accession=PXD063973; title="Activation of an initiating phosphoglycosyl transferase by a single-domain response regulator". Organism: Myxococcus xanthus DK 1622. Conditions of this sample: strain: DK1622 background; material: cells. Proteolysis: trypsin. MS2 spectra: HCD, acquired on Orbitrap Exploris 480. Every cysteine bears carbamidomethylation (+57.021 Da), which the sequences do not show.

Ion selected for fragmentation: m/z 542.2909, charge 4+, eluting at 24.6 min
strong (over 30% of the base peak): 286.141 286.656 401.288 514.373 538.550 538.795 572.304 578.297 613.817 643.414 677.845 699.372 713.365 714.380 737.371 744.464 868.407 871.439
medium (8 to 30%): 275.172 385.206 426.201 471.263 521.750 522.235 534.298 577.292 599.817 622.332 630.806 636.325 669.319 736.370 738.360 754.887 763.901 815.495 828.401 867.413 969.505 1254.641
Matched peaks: 275.172: y(2), 572.304: y(5), 286.656: y(5)²⁺, 714.380: y(7), 699.372: y(14)²⁺, 763.901: y(15)²⁺, 286.141: b(3), 385.206: b(4), 1254.641: b(13), 754.887: y(15)-H2O²⁺, 426.201: internal PAEQ
Leading candidate: ADVVAALEGGEKNVVAAPAEQK (0.90)
Modified residues: none | Monoisotopic mass: 2165.1328 Da | Precursor mass error: +0.8 ppm | Share of listed intensity explained: 28% | Cleavages seen: 8 of 21 | Source protein: Dihydrolipoamide acetyltransferase component of pyruvate dehydrogenase complex (MXAN_4217, Q1D4N1) | Species: Myxococcus xanthus | Observed mass: 2165.134 Da